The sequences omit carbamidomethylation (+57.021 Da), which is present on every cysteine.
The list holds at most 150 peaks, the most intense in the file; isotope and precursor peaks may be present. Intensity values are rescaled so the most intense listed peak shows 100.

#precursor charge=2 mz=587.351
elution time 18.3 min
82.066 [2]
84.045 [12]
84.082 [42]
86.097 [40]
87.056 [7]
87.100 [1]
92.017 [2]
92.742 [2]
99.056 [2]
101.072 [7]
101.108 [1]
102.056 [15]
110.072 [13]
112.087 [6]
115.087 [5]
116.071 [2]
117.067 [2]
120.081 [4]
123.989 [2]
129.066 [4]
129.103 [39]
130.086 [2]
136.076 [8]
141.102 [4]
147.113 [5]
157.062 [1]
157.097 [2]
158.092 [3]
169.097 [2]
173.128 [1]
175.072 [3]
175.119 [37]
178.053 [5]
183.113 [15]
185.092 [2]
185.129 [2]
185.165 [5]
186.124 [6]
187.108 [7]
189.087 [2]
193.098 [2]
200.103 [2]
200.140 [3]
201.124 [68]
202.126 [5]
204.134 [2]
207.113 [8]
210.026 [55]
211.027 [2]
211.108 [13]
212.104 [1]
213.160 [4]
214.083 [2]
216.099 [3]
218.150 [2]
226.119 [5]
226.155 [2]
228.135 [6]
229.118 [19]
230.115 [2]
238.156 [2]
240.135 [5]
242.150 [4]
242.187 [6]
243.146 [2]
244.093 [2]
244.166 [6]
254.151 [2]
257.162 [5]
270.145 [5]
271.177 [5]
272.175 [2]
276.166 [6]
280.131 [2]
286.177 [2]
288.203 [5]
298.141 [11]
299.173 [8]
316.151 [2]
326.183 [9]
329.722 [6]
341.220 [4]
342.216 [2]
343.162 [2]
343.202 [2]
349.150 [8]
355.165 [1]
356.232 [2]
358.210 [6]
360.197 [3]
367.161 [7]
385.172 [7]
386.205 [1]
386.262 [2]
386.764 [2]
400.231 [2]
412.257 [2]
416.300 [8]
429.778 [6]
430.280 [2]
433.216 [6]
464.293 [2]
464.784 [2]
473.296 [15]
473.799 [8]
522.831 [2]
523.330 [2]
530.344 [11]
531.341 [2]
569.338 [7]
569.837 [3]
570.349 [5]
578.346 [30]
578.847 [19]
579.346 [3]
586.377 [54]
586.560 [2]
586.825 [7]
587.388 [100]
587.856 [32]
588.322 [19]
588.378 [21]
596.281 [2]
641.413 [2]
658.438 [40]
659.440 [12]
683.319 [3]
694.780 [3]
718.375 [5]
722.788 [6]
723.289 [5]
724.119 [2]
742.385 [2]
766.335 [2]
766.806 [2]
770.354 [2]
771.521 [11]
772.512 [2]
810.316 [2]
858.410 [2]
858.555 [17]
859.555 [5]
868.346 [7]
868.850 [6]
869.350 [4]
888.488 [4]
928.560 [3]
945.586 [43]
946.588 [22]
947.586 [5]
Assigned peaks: 175.119 is y1 +R, 288.203 is y2 +L, 416.300 is y3 +K, 530.344 is y4 +N, 658.438 is y5 +K, 329.722 is y5++, 771.521 is y6 +L, 386.262 is y6++, 858.555 is y7 +S, 429.778 is y7++, 945.586 is y8 +S, 473.296 is y8++, 522.831 is y9++ +V, 229.118 is b2 +EV, 316.151 is b3 +S, 158.092 is y1-NH3, 271.177 is y2-NH3, 641.413 is y5-NH3, 928.560 is y8-NH3, 464.293 is y8-H2O++, 464.784 is y8-NH3++, 211.108 is b2-H2O, 298.141 is b3-H2O, 385.172 is b4-H2O, 102.056 is a1, 201.124 is a2, 578.346 is parent-H2O++, 157.062 is SS-H2O internal, 169.097 is VS-H2O internal, 175.072 is SS internal, 187.108 is VS internal, 242.187 is LK internal, 243.146 is KN internal, 356.232 is LKN internal, 84.045 is immonium E-H2O, 84.082 is immonium K-NH3, 86.097 is immonium L/I, 87.056 is immonium N, 101.108 is immonium K, 112.087 is immonium R-NH3, 87.100 is immonium L/I iso1, 202.126 is a2 iso1, 430.280 is y7++ iso1, 473.799 is y8++ iso1, 523.330 is y9++ iso1, 578.847 is parent-H2O++ iso1, 579.346 is parent-H2O++ iso2, 659.440 is y5 iso1, 859.555 is y7 iso1, 946.588 is y8 iso1, 947.586 is y8 iso2
Top hit: EVSSLKNKLR
Posterior probability: 99%
Molecular formula: C50H92N16O16; Backbone bonds with an ion: 9 of 9; Protein match: Myosin-9 (MYH9, P35579); Protein's organism: Homo sapiens; Order taken from the database: none

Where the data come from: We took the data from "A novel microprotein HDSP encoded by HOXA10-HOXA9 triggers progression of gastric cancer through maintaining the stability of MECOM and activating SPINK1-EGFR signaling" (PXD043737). Organism: Homo sapiens. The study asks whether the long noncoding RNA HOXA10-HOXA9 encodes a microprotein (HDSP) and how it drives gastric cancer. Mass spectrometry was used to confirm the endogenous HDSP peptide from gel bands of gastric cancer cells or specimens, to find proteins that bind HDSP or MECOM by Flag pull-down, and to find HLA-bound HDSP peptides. Peptides were produced with trypsin as the protease. Instrument: Q Exactive HF; fragmentation: HCD.